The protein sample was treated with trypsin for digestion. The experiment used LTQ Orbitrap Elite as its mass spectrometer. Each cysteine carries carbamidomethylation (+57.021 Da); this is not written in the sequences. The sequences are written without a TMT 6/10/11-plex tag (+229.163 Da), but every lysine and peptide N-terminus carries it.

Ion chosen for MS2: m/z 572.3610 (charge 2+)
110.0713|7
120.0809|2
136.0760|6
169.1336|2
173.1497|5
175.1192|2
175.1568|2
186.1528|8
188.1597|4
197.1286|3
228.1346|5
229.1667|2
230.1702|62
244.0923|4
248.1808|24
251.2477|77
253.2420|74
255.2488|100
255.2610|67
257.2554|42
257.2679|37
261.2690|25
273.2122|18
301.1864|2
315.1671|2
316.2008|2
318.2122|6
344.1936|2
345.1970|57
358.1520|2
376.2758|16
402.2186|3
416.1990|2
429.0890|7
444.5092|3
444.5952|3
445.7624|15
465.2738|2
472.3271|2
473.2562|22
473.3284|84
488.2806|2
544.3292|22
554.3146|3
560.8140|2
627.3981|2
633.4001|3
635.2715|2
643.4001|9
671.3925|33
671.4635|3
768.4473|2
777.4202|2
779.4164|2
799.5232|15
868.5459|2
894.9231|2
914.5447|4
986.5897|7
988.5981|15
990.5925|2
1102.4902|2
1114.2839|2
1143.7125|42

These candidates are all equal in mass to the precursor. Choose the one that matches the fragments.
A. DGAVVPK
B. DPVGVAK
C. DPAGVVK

It's A: DGAVVPK. b and y ions that find a matching peak: 9 for A, 4 for B and 4 for C.

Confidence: highly likely, 90%
Peak labels: 473.33 [y2]; 230.17 [tag ion]; 345.20 [b1]; 1143.71 [p]; 671.39 [b5]; 473.26 [b3]; 376.28 [y1]; 799.52 [y6]; 643.40 [a5]; 228.13 [internal-GAV]; 671.46 [y4]; 402.22 [b2]; 554.31 [b4-H2O]; 768.45 [b6]